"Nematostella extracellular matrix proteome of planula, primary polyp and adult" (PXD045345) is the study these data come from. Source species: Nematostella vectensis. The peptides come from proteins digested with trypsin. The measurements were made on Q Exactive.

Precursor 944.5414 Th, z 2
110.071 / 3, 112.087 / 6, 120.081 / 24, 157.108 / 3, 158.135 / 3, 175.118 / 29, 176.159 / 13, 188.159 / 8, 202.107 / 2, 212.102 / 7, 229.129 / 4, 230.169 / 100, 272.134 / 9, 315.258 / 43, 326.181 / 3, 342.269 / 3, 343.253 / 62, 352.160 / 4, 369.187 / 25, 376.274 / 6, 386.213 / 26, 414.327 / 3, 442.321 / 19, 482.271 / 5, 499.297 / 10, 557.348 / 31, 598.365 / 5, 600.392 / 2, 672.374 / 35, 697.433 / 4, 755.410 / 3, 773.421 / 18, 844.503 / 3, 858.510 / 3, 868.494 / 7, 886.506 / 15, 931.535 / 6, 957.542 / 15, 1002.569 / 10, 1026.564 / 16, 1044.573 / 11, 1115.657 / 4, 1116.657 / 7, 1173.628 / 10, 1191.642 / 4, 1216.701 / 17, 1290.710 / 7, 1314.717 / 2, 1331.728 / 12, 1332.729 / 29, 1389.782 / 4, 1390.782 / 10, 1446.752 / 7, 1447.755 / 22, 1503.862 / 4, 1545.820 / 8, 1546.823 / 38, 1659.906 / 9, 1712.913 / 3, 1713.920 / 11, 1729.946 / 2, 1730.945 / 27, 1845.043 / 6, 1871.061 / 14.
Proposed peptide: [+229.1629]-IVDDTIASFVVLPNR
Confidence: secure
Theoretical neutral mass: 1887.0669 Da | Precursor error: +0.7 ppm | Backbone bonds with an ion: 13 of 14 | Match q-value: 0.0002 | Species: Nematostella vectensis | Precursor neutral mass: 1887.068 Da | Residues the ladder does not order: P13-N14
Fragment assignments: 175.12 = y(1); 386.21 = y(3); 499.30 = y(4); 598.37 = y(5); 697.43 = y(6); 844.50 = y(7); 931.54 = y(8); 1002.57 = y(9); 1115.66 = y(10); 1216.70 = y(11); 1331.73 = y(12); 1446.75 = y(13); 1545.82 = y(14); 343.25 = b(1); 442.32 = b(2); 557.35 = b(3); 672.37 = b(4); 773.42 = b(5); 886.51 = b(6); 957.54 = b(7); 1044.57 = b(8); 1191.64 = b(9); 1290.71 = b(10); 1389.78 = b(11); 157.11 = y(1)-H2O; 272.13 = y(2)-NH3; 369.19 = y(3)-NH3; 482.27 = y(4)-NH3; 755.41 = b(5)-H2O; 868.49 = b(6)-H2O; 1026.56 = b(8)-H2O; 1173.63 = b(9)-H2O; 315.26 = a(1); 414.33 = a(2); 858.51 = a(6); 212.10 = PN internal; 112.09 = immonium R-NH3; 120.08 = immonium F; 230.17 = whole tag